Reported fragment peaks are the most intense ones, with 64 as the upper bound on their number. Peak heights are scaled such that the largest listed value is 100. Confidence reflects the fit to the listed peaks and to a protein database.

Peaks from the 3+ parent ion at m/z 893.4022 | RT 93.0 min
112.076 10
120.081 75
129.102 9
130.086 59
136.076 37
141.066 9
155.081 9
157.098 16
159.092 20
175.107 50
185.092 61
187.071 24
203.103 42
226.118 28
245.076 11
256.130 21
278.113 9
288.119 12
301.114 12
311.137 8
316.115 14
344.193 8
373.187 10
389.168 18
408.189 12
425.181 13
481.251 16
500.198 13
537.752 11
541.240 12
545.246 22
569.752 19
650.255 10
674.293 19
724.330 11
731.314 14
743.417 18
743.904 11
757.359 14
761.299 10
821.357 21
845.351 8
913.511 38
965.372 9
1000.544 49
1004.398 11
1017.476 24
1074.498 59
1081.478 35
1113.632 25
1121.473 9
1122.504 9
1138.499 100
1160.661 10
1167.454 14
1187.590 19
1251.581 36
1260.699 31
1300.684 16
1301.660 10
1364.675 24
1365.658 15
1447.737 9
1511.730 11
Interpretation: TTADEWGENYFLIGPYFEHNM[Oxidation]K (almost certain, 99%)
Elemental formula: C123H168N28O38S | Protein: Glycogen [starch] synthase, liver (GYS2, P54840) | Protein positions: 54-75 | Taxon: Homo sapiens | Measured neutral mass: 2677.185 Da | Order not fixed by the main ion series: A3-D4, E5-G7, E8-N9, P15-Y16, N20-K22
Fragment matches: 120.081 [imm. F], 129.102 [y1-H2O+], 130.086 [y1-NH3+], 136.076 [imm. Y], 155.081 [internal GP], 159.092 [imm. W], 175.107 [a2+], 185.092 [b2-H2O+], 187.071 [internal AD], 203.103 [b2+], 245.076 [internal DE], 256.130 [b3-H2O+], 278.113 [internal NY], 288.119 [internal TAD], 301.114 [internal GEN], 311.137 [internal YF], 316.115 [internal ADE], 344.193 [y3-CH4SO+], 389.168 [b4+], 408.189 [y3+], 425.181 [internal NYF], 481.251 [y4-CH4SO+], 500.198 [b5-H2O+], 537.752 [y9-CH4SO++], 541.240 [y8++], 545.246 [y4+], 569.752 [y9++], 674.293 [y5+], 757.359 [y6-CH4SO+], 761.299 [b7+], 821.357 [y6+], 1004.398 [b9+], 1017.476 [y8-CH4SO+], 1074.498 [y9-CH4SO+], 1081.478 [y8+], 1121.473 [y9-NH3+], 1138.499 [y9+], 1167.454 [b10+], 1187.590 [y10-CH4SO+], 1251.581 [y10+], 1364.675 [y11+], 1447.737 [y12-CH4SO+], 1511.730 [y12+]

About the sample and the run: The sample material stems from Homo sapiens. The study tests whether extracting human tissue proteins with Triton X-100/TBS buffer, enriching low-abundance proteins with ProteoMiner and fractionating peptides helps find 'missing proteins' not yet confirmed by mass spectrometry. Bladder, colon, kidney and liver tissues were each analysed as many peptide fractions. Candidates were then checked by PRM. Sample conditions: material: liver tissue; method: LC-MS/MS, Q Exactive HF. Digestion enzyme: trypsin. How were the ions fragmented? By HCD.